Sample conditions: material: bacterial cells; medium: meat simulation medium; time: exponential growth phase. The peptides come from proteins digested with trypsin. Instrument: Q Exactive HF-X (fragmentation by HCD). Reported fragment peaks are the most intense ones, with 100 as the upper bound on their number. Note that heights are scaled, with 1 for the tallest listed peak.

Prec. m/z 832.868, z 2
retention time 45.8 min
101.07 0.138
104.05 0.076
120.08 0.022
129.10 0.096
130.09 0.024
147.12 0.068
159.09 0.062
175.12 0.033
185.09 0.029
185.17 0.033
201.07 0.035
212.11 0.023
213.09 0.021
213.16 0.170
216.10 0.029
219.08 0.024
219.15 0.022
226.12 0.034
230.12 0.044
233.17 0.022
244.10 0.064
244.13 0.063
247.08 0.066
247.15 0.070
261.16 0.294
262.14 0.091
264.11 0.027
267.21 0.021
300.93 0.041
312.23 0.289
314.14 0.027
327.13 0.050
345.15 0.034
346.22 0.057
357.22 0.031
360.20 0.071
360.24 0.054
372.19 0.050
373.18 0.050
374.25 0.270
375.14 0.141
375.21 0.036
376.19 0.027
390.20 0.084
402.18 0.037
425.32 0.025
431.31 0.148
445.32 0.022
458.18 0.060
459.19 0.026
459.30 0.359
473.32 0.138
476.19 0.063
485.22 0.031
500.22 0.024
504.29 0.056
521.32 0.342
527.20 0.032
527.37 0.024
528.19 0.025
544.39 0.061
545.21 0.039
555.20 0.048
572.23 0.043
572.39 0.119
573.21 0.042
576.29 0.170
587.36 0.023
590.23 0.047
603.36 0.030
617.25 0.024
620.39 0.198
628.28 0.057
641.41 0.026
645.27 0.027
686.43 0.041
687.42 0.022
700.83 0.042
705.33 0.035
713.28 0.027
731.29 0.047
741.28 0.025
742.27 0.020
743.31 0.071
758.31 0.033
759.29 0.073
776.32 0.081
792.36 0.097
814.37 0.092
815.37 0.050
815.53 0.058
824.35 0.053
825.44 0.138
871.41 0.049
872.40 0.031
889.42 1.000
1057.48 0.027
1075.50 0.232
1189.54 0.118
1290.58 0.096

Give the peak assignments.
147.12  y1
262.14  y2
390.20  y3
576.29  y4
705.33  y5
792.36  y6
889.42  y7
1075.50  y8
1189.54  y9
1290.58  y10
247.08  b2
375.14  b3
476.19  b4
590.23  b5
776.32  b6
129.10  y1-H2O
130.09  y1-NH3
244.13  y2-H2O
372.19  y3-H2O
373.18  y3-NH3
871.41  y7-H2O
872.40  y7-NH3
1057.48  y8-H2O
700.83  y11-H2O^2+
458.18  b4-H2O
572.23  b5-H2O
573.21  b5-NH3
758.31  b6-H2O
759.29  b6-NH3
219.08  a2
824.35  parent-NH3^2+
314.14  PSE internal
327.13  DQT-H2O internal
345.15  DQT internal
402.18  TNW internal
485.22  NWPS internal
500.22  WPSE internal
628.28  PSEWQ internal
743.31  PSEWQD internal
101.07  imm Q
104.05  imm M
159.09  imm W

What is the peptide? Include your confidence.
MDQTNWPSEWQDK
Reliability: near certain, 99%

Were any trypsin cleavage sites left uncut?
No missed sites.